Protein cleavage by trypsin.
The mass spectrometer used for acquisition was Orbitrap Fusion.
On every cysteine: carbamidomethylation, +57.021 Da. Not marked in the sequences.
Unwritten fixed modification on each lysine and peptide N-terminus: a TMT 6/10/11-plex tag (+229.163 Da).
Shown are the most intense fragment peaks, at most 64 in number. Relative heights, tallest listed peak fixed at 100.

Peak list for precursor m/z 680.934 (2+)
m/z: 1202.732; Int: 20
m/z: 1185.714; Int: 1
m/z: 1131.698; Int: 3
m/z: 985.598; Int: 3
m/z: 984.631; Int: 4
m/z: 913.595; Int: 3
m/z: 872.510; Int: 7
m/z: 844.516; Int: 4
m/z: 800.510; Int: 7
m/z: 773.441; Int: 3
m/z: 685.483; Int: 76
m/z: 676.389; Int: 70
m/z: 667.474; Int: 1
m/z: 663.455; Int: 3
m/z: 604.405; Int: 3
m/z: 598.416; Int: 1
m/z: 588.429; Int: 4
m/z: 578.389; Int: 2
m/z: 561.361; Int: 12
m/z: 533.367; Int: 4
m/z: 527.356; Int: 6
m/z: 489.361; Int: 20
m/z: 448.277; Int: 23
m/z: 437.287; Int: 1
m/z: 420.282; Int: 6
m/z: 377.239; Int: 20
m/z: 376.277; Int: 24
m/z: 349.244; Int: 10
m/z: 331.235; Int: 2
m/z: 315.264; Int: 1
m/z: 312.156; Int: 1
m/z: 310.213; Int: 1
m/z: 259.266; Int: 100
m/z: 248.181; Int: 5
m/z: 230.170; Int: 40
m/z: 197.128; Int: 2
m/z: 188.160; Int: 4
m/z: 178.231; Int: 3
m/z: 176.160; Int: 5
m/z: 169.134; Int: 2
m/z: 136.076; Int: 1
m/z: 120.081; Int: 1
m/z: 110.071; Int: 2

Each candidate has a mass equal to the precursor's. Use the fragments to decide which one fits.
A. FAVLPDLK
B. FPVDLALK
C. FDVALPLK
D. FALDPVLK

D, sequence FALDPVLK. Tally of matched b and y ions: 8 for A, 6 for B, 6 for C and 14 for D.

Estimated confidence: 99%
Identified fragments:
376.277  y(1) +K
489.361  y(2) +L
588.429  y(3) +V
685.483  y(4) +P
800.510  y(5) +D
913.595  y(6) +L
984.631  y(7) +A
377.239  b(1) +F
448.277  b(2) +A
561.361  b(3) +L
676.389  b(4) +D
773.441  b(5) +P
872.510  b(6) +V
985.598  b(7) +L
667.474  y(4)-H2O
349.244  a(1)
420.282  a(2)
533.367  a(3)
844.516  a(6)
169.134  PV-CO internal
197.128  PV internal
310.213  PVL internal
312.156  DPV internal
120.081  immonium F
230.170  tag ion